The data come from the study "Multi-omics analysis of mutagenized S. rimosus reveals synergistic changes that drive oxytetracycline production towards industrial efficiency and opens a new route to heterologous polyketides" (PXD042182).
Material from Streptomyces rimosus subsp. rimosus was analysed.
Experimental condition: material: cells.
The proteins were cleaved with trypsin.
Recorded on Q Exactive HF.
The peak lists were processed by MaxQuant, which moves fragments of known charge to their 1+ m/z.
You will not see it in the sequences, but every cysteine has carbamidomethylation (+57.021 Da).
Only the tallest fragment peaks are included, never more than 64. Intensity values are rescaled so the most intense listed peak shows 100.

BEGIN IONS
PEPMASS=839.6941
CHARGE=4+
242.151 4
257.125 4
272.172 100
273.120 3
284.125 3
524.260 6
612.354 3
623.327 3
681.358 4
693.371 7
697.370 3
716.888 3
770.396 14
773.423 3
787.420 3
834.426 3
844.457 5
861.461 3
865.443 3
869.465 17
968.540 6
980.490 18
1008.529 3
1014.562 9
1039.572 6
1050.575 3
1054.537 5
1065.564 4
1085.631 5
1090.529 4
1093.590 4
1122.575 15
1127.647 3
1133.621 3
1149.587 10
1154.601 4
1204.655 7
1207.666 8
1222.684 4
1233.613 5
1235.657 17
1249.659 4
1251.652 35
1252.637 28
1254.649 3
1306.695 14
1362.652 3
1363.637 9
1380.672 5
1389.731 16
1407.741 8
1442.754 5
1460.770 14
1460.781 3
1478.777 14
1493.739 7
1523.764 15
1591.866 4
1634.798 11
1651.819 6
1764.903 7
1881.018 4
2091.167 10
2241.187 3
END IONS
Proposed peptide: GQASVLHPAFGGLATAILQGSQPDAVVFVHDPR
Conf.: very strong
Theoretical neutral mass: 3354.7473 Da
Precursor error: -0.0 ppm
Share of listed intensity explained: 66%
Bond coverage: 21 of 32
Protein match: DUF1611 domain-containing protein (SRIMR7_33125, A0ABY3Z9L2)
Position in protein: 252-284
Protein's organism: Streptomyces rimosus
Fragment matches:
  272.172 y2 +PR
  524.260 y4 +HD
  623.327 y5 +V
  770.396 y6 +F
  869.465 y7 +V
  968.540 y8 +V
  1039.572 y9 +A
  1154.601 y10 +D
  1251.652 y11 +P
  1523.764 y14 +GSQ
  1651.819 y15 +Q
  1764.903 y16 +L
  257.125 b3 +GQA
  693.371 b7
  861.461 b9 +PA
  1008.529 b10 +F
  1122.575 b12 +GG
  1235.657 b13 +L
  1306.695 b14 +A
  1407.741 b15 +T
  1478.777 b16 +A
  1591.866 b17 +I
  681.358 y12-H2O²⁺
  1634.798 y15-NH3
  1389.731 b15-H2O
  1460.770 b16-H2O
  844.457 b18-NH3²⁺
  1207.666 a13
  242.151 internal LQ
  273.120 internal QGS
  284.125 internal PDA